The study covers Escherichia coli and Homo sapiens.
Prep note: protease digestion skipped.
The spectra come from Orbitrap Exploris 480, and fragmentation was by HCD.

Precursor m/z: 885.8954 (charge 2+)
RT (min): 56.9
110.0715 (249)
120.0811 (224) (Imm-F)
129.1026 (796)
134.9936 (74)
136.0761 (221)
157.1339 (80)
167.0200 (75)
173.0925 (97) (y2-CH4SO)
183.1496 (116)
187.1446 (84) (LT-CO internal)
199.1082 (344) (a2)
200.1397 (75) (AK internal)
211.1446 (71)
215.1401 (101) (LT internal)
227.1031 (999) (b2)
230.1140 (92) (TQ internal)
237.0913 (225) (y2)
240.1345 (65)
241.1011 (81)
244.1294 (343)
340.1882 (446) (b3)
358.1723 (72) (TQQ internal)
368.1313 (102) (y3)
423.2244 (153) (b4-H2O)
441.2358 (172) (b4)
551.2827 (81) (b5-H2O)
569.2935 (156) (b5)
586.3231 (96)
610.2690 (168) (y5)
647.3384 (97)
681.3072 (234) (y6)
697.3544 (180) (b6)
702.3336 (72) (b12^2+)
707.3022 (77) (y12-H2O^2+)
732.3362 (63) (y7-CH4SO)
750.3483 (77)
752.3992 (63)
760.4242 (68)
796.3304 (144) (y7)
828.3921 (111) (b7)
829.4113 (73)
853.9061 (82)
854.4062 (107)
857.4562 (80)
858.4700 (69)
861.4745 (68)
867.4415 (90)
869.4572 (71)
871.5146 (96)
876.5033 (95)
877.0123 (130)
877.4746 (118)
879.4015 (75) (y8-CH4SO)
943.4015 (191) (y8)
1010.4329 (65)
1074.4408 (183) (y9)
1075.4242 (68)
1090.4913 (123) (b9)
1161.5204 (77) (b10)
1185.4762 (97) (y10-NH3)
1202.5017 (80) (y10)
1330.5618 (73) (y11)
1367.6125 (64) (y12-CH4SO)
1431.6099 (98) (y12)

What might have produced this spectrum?
PELTQQMFDAKNMM[Oxidation]A
Est. probability: 0.95

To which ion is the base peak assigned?
Assignment for m/z 227.1031: b2, i.e. the first 2 residues (PE), charge 1+.

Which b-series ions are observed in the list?
b2, b3, b4, b5, b6, b7, b9, b10 and b12.

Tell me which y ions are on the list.
y2, y3, y5, y6, y7, y8, y9, y10, y11 and y12.